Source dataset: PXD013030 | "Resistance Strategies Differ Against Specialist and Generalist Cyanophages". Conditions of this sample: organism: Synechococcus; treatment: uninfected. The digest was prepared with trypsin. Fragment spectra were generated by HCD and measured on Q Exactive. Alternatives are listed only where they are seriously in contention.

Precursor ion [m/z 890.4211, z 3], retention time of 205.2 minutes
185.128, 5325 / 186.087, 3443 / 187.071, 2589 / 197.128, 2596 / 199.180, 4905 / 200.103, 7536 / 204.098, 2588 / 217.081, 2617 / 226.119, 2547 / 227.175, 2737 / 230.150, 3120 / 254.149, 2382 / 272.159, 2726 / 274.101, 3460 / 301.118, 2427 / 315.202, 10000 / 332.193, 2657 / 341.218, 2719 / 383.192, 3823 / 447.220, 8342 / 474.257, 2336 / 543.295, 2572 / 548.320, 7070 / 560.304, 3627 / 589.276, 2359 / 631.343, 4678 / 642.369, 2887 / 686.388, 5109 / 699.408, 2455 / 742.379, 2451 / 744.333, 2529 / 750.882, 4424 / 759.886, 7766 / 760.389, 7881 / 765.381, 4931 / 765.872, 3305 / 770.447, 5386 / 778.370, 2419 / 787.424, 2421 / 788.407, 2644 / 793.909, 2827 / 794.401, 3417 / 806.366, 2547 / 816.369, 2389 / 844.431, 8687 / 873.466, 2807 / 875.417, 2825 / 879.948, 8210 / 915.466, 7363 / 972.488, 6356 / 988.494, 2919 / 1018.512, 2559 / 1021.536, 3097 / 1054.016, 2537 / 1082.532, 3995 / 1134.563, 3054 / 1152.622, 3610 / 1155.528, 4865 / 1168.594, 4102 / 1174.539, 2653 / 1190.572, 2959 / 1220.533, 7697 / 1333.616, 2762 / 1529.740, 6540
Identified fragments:
b2+	200.10
y6-H2O+	742.38
y6+	760.39
y13++	765.38
y7+	875.42
y10+	1220.53
y11+	1333.62
y13+	1529.74
ID: AQFGIEMDFTPVIGC[+57.0215]QDVVDYHK 90%
Modified residues: carbamidomethylation on C15; Molecular formula: C119H177N29O37S2; Precursor mass error: +4.2 ppm; Measured neutral mass: 2668.241 Da; Order not fixed by the main ion series: A1-Q2, F3-T10, P11-V12, G14-Q16, V18-K23